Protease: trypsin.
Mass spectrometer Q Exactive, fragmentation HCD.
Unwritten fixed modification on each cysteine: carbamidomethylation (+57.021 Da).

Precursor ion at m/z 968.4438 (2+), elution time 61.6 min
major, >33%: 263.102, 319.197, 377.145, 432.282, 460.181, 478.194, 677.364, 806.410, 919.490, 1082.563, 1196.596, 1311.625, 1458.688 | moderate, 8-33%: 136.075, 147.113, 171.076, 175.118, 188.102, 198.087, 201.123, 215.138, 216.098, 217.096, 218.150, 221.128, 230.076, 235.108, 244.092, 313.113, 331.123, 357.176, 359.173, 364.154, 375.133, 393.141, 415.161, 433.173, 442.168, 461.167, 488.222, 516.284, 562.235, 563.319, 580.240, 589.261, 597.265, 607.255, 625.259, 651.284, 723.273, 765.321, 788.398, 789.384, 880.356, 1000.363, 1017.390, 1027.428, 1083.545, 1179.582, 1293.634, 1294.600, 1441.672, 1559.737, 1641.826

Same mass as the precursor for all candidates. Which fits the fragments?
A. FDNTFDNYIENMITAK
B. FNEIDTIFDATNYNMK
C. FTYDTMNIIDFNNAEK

A = FDNTFDNYIENMITAK. Matching the b and y ions to the spectrum gives 18 for A, 1 for B and 1 for C.

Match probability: 99%
Marked peaks: Imm-Y = 136.08, y1 = 147.11, int(NT-CO) = 188.10, int(NT-H2O) = 198.09, y2-NH3 = 201.12, int(IT) = 215.14, int(NT) = 216.10, y2 = 218.15, int(DN) = 230.08, a2 = 235.11, int(EN) = 244.09, b2 = 263.10, int(DNT-H2O) = 313.11, y3 = 319.20, int(DNT) = 331.12, int(IEN) = 357.18, int(NMI) = 359.17, int(ENM) = 375.13, b3 = 377.15, int(DNY) = 393.14, y4 = 432.28, b4-H2O = 460.18, b4-NH3 = 461.17, b4 = 478.19, y5 = 563.32, a5 = 597.27, b5-H2O = 607.26, b5 = 625.26, y6 = 677.36, y7-H2O = 788.40, y7-NH3 = 789.38, y7 = 806.41, y8 = 919.49, b8-NH3 = 1000.36, b8 = 1017.39, y9 = 1082.56, y10-NH3 = 1179.58, y10 = 1196.60, y11-NH3 = 1294.60, y11 = 1311.63, y12-NH3 = 1441.67, y12 = 1458.69, y13 = 1559.74